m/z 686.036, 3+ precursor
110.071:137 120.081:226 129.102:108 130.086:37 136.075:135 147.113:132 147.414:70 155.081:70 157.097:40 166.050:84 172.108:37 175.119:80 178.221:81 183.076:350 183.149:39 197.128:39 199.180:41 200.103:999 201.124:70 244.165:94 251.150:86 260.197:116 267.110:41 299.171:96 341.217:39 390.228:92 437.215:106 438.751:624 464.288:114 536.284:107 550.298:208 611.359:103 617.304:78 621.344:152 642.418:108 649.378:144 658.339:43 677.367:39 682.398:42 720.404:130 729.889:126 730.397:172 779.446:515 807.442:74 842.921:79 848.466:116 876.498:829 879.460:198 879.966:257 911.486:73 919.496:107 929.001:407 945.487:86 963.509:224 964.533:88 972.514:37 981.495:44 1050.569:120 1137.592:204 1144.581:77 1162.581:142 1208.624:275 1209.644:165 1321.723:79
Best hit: AQVGLEHLASSSPPAFGFLK [near certain, 99%]
Chemical formula: C95H146N24O27; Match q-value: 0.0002; Order not shown by the fragments: A1-Q2, G4-E6, G17-F18
Fragment ions: 147.113 (y1) | 260.197 (y2) | 464.288 (y4) | 611.359 (y5) | 682.398 (y6) | 779.446 (y7) | 390.228 (y7²⁺) | 876.498 (y8) | 438.751 (y8²⁺) | 1050.569 (y10) | 1137.592 (y11) | 1208.624 (y12) | 1321.723 (y13) | 729.889 (y14²⁺) | 879.460 (y17²⁺) | 929.001 (y18²⁺) | 200.103 (b2) | 299.171 (b3) | 848.466 (b8) | 919.496 (b9) | 129.102 (y1-H2O) | 130.086 (y1-NH3) | 183.076 (b2-NH3) | 1162.581 (b12-H2O) | 172.108 (a2) | 157.097 (VG internal) | 251.150 (HL internal) | 267.110 (EH internal) | 437.215 (GLEH internal) | 617.304 (PPAFGF internal) | 110.071 (imm H) | 120.081 (imm F) | 730.397 (y14²⁺ iso1) | 879.966 (y17²⁺ iso1) | 1209.644 (y12 iso1)

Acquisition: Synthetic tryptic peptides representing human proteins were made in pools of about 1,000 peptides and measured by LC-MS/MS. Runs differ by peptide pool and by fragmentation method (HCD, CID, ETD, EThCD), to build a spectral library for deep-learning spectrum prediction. Experimental condition: run type: standard; material: synthetic tryptic peptide pool. Instrument and fragmentation method: Orbitrap Fusion ETD, HCD. The sample consists of synthetic peptides.